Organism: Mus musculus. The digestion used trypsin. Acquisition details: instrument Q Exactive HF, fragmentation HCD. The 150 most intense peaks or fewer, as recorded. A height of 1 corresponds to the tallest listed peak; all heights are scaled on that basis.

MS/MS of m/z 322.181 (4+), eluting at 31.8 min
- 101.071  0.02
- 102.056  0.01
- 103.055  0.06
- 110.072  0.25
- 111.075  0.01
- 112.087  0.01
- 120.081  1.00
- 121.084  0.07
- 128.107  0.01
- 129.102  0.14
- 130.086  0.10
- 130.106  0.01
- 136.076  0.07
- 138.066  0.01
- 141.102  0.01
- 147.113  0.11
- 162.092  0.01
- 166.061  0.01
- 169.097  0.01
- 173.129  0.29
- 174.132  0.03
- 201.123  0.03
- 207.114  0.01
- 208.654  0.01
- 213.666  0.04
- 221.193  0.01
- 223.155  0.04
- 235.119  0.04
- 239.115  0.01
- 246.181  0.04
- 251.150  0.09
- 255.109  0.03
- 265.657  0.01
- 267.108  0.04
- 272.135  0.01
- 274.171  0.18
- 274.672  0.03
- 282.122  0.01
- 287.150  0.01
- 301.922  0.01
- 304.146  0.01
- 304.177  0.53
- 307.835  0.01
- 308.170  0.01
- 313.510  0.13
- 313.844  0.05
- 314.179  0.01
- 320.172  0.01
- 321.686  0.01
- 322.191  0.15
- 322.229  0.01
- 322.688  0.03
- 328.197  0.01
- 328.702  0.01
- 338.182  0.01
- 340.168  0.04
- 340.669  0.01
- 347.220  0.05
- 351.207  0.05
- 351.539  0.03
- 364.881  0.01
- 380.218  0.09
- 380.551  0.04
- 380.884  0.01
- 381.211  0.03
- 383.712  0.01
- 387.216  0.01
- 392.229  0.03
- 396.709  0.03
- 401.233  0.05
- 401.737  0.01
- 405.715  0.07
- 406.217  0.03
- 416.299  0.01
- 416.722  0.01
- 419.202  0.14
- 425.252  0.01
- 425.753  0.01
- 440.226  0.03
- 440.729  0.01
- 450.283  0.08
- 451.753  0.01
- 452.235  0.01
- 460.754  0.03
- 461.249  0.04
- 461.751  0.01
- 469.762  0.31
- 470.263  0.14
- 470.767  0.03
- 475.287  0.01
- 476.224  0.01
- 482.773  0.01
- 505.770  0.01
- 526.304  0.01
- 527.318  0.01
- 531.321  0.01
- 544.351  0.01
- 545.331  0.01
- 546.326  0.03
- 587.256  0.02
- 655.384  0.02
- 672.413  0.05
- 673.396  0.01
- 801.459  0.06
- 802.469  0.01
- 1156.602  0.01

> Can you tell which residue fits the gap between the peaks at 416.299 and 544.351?
The gap amounts to 128.052; the matching residue is glutamine (Q) at residue mass 128.059.

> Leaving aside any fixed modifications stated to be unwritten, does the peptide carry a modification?
No, nothing to report.

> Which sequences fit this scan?
FSLHEQQRLK (99%)

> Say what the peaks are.
imm F = 120.081, y7^2+ = 469.762, int SL-28 = 173.129, imm H = 110.072, y7^2+ isotope = 470.263, y1-18 = 129.102, y7^3+ = 313.510, y1 = 147.113, y1-17 = 130.086, int LH = 251.150, y9^3+ = 380.218, imm F isotope = 121.084, y6 = 801.459, y7^3+ isotope = 313.844, y8^3+ = 351.207, y5 = 672.413, y6^2+ = 401.233, int LH-28 = 223.155, int HE = 267.108, y9^3+ isotope = 380.551, y7-17^2+ = 461.249, y7^2+ 2nd isotope = 470.767, y6-18^2+ = 392.229, y7-18^2+ = 460.754, y8^3+ isotope = 351.539, int SL = 201.123, int SL-28 isotope = 174.132, imm Q = 101.071, y5-17 = 655.384, y4 = 544.351, y8^2+ = 526.304, a2 = 207.114, int SLH-18 = 320.172, y7-17^2+ isotope = 461.751, y3 = 416.299, imm R-17 = 112.087, y6 isotope = 802.469, y6^2+ isotope = 401.737, y9^3+ 2nd isotope = 380.884, imm E = 102.056, int HE-28 = 239.115, y5-17^2+ = 328.197, y7^3+ 2nd isotope = 314.179, int SLH = 338.182, imm H isotope = 111.075, y1-18 isotope = 130.106, y5-17^2+ isotope = 328.702, y3^2+ = 208.654

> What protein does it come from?
TBC1 domain family member 4 (Tbc1d4, Q8BYJ6), residues 229 to 238.

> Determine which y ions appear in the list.
y1, y3, y4, y5, y6, y7, y8 and y9.

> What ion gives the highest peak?
The signal at m/z 120.081 is annotated imm F: the immonium ion of phenylalanine.

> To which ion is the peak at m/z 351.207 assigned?
m/z 351.207 corresponds to y8^3+, i.e. the last 8 residues (LHEQQRLK), charge 3+.